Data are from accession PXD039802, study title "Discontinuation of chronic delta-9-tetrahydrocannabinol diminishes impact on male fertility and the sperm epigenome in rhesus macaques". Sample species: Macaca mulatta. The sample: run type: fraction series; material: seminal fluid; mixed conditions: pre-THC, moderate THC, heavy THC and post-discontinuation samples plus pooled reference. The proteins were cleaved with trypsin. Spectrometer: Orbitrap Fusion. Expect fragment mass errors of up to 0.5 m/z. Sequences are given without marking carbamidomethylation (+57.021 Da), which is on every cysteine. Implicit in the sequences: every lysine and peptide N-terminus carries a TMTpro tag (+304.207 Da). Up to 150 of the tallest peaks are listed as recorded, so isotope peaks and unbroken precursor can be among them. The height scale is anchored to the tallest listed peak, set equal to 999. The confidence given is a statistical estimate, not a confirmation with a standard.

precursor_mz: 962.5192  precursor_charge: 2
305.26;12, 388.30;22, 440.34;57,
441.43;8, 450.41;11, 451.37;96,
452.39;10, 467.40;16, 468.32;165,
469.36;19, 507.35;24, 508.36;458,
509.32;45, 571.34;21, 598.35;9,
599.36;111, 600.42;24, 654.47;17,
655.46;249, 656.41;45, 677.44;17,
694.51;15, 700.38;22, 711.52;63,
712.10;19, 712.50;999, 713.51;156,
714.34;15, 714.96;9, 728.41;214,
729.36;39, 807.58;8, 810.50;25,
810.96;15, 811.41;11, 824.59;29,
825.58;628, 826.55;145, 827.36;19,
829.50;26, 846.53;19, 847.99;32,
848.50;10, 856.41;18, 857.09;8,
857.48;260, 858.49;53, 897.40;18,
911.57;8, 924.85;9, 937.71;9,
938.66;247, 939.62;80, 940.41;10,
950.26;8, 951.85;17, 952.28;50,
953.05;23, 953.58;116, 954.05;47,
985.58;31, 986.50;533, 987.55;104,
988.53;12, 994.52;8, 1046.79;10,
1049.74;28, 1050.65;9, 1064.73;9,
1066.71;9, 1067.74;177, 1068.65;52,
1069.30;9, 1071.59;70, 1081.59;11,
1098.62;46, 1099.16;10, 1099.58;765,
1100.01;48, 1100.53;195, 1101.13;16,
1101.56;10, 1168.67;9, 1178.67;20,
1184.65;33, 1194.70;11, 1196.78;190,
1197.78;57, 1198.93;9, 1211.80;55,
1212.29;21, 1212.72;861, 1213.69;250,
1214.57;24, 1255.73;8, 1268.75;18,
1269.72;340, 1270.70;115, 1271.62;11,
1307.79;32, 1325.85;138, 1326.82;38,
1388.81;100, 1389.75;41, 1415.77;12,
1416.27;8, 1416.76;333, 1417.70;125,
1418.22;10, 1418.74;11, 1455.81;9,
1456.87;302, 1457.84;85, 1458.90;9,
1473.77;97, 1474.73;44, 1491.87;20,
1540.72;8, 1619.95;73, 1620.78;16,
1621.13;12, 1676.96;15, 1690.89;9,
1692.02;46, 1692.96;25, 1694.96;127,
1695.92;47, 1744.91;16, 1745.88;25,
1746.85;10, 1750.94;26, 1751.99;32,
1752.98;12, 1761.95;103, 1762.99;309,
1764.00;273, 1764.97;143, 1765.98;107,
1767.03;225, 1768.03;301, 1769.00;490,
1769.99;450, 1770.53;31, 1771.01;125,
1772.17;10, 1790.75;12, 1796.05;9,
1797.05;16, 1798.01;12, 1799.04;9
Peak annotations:
* 712.50 = y4
* 1212.72 = b7
* 1099.58 = b6
* 825.58 = y5
* 986.50 = b5
* 508.36 = y2
* 1269.72 = b8
* 1416.76 = b9
* 1456.87 = y10
* 857.48 = b4
* 1213.69 = b7+i
* 655.46 = y3
* 938.66 = y6
* 728.41 = b3
* 1196.78 = y8
* 1067.74 = y7
* 468.32 = b1
* 713.51 = y4+i
* 826.55 = y5+i
* 1325.85 = y9
* 1417.70 = b9+i
* 953.58 = precursor-H2O(2+)
* 1270.70 = b8+i
* 599.36 = b2
* 987.55 = b5+i
* 1388.81 = a9
* 1473.77 = b10
* 451.37 = y1
* 1457.84 = y10+i
* 939.62 = y6+i
* 1071.59 = a6
* 1197.78 = y8+i
* 440.34 = a1
* 858.49 = b4+i
* 1068.65 = y7+i
* 656.41 = y3+i
* 509.32 = y2+i
* 1474.73 = b10+i
* 729.36 = b3+i
* 1326.82 = y9+i
* 1184.65 = a7
* 1307.79 = y9-H2O
* 1049.74 = y7-H2O
* 829.50 = a4
* 600.42 = b2+i
* 700.38 = a3
* 571.34 = a2
* 1178.67 = y8-H2O
* 469.36 = b1+i
* 452.39 = y1+i
Top candidate: YMEEEILGFGK 0.99
Elemental formula: C76[13C]14H140N14[15N]4O25S; Calculated mass: 1923.0309 Da; Matched intensity: 67%; Species: Macaca mulatta; Order not fixed by the main ion series: none